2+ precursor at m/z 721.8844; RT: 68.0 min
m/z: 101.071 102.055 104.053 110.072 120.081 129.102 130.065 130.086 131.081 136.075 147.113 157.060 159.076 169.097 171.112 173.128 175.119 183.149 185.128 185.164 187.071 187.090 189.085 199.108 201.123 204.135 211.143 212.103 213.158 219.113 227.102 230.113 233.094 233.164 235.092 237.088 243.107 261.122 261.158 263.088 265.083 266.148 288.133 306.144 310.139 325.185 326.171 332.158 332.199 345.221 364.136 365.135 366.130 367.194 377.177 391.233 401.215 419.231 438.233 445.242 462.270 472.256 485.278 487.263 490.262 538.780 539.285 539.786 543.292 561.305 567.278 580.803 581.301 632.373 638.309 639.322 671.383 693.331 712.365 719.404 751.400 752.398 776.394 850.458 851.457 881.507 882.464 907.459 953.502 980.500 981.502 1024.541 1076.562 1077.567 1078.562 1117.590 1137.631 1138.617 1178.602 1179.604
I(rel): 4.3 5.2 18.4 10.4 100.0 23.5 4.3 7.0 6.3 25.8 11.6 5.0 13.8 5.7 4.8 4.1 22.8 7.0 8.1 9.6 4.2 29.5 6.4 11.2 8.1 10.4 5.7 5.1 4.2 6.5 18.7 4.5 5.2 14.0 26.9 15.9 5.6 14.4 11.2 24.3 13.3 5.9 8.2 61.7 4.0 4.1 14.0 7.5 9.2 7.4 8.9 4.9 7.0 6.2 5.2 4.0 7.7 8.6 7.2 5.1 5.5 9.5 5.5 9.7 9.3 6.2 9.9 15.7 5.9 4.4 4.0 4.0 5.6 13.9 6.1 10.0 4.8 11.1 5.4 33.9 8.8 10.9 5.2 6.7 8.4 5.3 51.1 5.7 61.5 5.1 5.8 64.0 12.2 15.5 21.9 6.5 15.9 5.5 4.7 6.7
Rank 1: SAFLAAYSSTVGLR, firm, 99%
Molecular formula: C65H103N17O20 | Calculated monoisotopic mass: 1441.7565 Da | Cleavages seen: 9 of 13 | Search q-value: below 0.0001
Peak labels:
imm(F): 120.08
a(2): 131.08
imm(Y): 136.08
b(2): 159.08
internal GL: 171.11
internal TV-CO: 173.13
y(1): 175.12
internal LA: 185.13
internal ST: 189.09
internal TV: 201.12
internal AF: 219.11
internal FL-CO: 233.16
internal FL: 261.16
b(3)-H2O: 288.13
b(3): 306.14
internal AFL: 332.20
y(3): 345.22
a(4): 391.23
b(4)-H2O: 401.22
b(4): 419.23
a(5): 462.27
b(5)-H2O: 472.26
b(5): 490.26
b(6)-H2O: 543.29
b(6): 561.31
y(6): 632.37
y(7): 719.40
y(8): 882.46
y(9): 953.50
y(10): 1024.54
y(11): 1137.63
Likely also present: MMTPEVLAEAYGK (2+, m/z 720.35): y(1) 147.11, y(2) 204.14, b(2) 263.09, b(3) 364.14, y(4) 438.23, y(5) 567.28, y(6) 638.31, y(7) 751.40, y(10) 1076.56

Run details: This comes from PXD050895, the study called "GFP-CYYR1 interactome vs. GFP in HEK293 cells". The biological material was derived from Homo sapiens. The sample: strain: HEK293; material: cell lysate; extract: GFP-Trap affinity pull-down. Proteolytic enzyme: trypsin. Run on Q Exactive HF-X, fragmented with HCD.